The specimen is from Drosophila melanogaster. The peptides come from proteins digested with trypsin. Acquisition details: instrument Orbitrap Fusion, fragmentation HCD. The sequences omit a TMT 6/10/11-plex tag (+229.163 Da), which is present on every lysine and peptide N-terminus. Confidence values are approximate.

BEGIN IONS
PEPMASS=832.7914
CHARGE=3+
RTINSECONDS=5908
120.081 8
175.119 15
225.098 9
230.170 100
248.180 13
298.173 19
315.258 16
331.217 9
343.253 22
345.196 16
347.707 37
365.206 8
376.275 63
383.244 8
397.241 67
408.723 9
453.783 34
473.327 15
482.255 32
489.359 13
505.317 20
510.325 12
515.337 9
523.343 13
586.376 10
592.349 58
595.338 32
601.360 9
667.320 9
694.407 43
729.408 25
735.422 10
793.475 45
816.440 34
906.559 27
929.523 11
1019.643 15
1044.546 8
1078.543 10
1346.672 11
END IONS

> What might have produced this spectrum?
1. DHLVVILMGSASDISHSEK - 99%

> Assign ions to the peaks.
int. SH at 225.098, intact tag at 230.170, b_3^2 at 298.173, b_1 at 345.196, b_4^2 at 347.707, y_4^2 at 365.206, y_1 at 376.275, b_5^2 at 397.241, y_5^2 at 408.723, b_6^2 at 453.783, b_2 at 482.255, y_2 at 505.317, b_7^2 at 510.325, y_3 at 592.349, b_3 at 595.338, b_4 at 694.407, y_4 at 729.408, b_5 at 793.475, y_5 at 816.440, b_6 at 906.559, y_6 at 929.523, b_7 at 1019.643, y_7 at 1044.546, y_11 at 1346.672

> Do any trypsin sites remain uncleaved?
Missed sites: 0.